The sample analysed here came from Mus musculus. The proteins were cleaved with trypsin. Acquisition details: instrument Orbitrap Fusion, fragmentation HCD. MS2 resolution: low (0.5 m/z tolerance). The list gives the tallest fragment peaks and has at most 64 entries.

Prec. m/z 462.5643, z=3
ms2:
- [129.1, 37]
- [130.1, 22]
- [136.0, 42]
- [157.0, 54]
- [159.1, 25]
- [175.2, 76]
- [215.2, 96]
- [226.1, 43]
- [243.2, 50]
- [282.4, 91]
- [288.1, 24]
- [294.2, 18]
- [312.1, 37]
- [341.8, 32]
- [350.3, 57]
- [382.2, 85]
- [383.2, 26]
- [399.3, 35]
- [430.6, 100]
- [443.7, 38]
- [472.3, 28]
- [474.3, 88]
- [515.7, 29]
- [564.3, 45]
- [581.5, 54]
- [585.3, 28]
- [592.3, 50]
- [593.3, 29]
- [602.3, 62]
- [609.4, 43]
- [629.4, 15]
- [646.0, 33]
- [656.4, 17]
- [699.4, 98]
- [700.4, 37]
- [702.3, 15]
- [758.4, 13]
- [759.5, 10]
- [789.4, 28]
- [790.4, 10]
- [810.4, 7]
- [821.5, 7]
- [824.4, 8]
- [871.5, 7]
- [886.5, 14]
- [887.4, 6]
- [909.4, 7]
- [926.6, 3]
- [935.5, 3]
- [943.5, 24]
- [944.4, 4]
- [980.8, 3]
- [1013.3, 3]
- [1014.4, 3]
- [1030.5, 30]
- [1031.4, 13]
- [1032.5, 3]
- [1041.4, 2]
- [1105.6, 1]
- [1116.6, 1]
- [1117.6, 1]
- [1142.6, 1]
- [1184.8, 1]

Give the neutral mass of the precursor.
(m/z − 1.00728) × 3 = 1384.671 Da.

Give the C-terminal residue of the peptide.
Arginine, i.e. R.

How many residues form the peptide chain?
12 residues long.

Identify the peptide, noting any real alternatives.
IEISGPSNFEHR [confident, 99%]

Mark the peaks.
- a2, 215.2
- y10(3+), 382.2
- y1, 175.2
- b2, 243.2
- y7(2+), 443.7
- y2, 312.1
- y9, 1030.5
- y9(2+), 515.7
- y8(2+) or a5, 472.3
- y6, 789.4
- y8, 943.5
- y2-18, 294.2
- a7, 656.4
- y5, 702.3
- y7, 886.5
- y9 iso1, 1031.4
- y6 iso1, 790.4
- y7 iso1, 887.4
- y8 iso1, 944.4

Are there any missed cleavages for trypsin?
No, none.

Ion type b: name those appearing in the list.
b2.